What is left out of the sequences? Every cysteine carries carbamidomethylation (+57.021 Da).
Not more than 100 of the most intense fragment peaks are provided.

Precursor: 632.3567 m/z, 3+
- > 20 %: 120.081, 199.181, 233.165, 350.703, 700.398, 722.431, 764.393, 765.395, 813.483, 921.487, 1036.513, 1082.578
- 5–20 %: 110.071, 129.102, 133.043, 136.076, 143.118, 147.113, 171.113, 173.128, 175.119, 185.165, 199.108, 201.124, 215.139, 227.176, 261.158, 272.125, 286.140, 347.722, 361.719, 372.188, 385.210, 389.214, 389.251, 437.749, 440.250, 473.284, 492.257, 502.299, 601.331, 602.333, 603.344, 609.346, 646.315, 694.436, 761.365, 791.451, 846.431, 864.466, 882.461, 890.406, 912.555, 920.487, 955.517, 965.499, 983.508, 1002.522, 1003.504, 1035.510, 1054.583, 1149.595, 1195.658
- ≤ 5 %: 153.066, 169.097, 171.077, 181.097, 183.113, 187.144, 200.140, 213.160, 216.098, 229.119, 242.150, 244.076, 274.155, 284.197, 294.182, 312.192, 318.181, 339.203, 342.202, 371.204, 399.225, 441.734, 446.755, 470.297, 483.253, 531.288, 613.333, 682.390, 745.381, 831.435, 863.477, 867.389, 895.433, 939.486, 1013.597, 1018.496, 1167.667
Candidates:
  GINRPAICTVLPTLQGGK, firm
PTMs: only the fixed ones
Elemental formula: C82H143N25O24S
Intensity explained: 44%
Backbone bonds with an ion: 12 of 17
Protein match: Phosphate acyltransferase (plsX, A0A857DMD8)
Protein positions: 118-135
Observed mass: 1894.048 Da
Order taken from the database: G1-I2, N3-A6
Interpreted peaks: 129.10 = y1-H2O | 133.04 = C(cam) immonium | 143.12 = a2 | 147.11 = y1 | 171.11 = b2 | 261.16 = y3 | 294.18 = int(LPT-H2O) | 312.19 = int(LPT) | 350.70 = y7^2 | 361.72 = b7^2 | 371.20 = y4-H2O | 372.19 = y4-NH3 | 389.21 = y4 | 440.25 = int(PTLQ) | 441.73 = b8^2 | 483.25 = b9-H2O^2 | 492.26 = b9^2 | 502.30 = y5 | 603.34 = y6 | 609.35 = b6 | 682.39 = y7-H2O | 694.44 = a7 | 700.40 = y7 | 722.43 = b7 | 813.48 = y8 | 882.46 = b8 | 912.56 = y9 | 955.52 = a9 | 965.50 = b9-H2O | 983.51 = b9 | 1013.60 = y10 | 1054.58 = a10 | 1082.58 = b10 | 1167.67 = a11 | 1195.66 = b11

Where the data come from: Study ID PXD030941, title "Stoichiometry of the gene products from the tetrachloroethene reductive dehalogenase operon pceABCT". Organism of origin: Dehalobacter restrictus. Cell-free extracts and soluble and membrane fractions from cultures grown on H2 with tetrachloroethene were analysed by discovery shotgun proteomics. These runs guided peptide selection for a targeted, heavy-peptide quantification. Digestion: trypsin. For these measurements the instrument was Orbitrap Exploris 480 and fragmentation was done by HCD.